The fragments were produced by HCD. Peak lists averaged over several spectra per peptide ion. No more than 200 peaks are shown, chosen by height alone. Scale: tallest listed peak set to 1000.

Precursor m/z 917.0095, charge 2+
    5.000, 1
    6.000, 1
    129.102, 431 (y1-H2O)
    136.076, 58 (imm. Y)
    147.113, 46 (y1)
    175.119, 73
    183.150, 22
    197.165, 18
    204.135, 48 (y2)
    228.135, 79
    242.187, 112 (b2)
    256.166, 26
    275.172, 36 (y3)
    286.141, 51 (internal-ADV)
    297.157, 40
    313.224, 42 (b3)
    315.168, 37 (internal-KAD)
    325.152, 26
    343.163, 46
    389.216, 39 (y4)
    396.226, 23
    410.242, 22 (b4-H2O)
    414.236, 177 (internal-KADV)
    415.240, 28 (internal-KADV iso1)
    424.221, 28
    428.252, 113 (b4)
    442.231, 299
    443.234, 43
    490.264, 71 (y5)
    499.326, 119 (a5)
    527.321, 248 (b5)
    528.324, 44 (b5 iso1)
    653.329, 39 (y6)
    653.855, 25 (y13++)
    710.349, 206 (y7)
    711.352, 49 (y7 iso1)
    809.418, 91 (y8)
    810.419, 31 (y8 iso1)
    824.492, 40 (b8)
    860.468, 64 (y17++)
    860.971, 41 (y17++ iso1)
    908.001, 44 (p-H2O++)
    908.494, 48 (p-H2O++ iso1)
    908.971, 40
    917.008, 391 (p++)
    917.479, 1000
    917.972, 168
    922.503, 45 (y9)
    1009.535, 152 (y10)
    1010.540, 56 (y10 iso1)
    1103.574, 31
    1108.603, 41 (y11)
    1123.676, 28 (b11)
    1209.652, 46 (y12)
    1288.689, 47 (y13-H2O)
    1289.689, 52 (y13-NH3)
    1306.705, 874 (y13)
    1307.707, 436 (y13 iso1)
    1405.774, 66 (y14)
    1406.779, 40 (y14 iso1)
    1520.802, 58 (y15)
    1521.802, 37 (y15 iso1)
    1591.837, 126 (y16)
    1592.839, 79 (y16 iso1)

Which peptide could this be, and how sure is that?
1. IKADVPTVSLVGYTNAGK, 0.99

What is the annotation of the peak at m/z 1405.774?
m/z 1405.774 = y14; the last 14 residues (VPTVSLVGYTNAGK), charge 1+.

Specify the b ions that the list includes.
b2, b3, b4, b5, b8 and b11.

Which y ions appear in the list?
y1, y2, y3, y4, y5, y6, y7, y8, y9, y10, y11, y12, y13, y14, y15, y16 and y17.